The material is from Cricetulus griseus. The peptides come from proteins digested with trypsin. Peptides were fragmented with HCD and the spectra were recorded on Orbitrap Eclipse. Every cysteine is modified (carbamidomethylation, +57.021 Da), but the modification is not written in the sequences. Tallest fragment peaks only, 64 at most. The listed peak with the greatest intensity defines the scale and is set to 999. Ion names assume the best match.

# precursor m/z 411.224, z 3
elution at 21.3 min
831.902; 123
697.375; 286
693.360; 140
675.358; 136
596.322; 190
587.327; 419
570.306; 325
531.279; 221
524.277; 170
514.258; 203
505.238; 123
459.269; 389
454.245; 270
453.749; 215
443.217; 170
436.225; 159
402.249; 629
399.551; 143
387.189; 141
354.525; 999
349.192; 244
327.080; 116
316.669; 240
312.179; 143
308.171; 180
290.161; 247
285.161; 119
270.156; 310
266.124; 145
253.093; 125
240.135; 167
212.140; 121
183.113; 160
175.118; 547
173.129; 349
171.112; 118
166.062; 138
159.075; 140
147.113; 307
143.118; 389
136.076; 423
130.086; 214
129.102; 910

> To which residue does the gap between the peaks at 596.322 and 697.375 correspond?
Spacing 101.053 -> threonine (T), residue mass 101.048.

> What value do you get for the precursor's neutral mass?
1230.650 Da. Working: subtract the proton mass 1.00728 from the m/z, then multiply by 3.

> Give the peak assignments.
175.118 y1 +R, 402.249 y4 +GGL, 270.156 y5++ +H, 596.322 y6 +G, 697.375 y7 +T, 349.192 y7++, 531.279 y10++ +HQV, 354.525 y10+++, 171.112 b2 +GL, 308.171 b3 +H, 436.225 b4 +Q, 693.360 b7 +VTG, 453.749 y9-H2O++, 454.245 y9-NH3++, 290.161 b3-H2O, 675.358 b7-H2O, 143.118 a2

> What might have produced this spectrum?
GLHQVTGHGGLR, very strong, 99%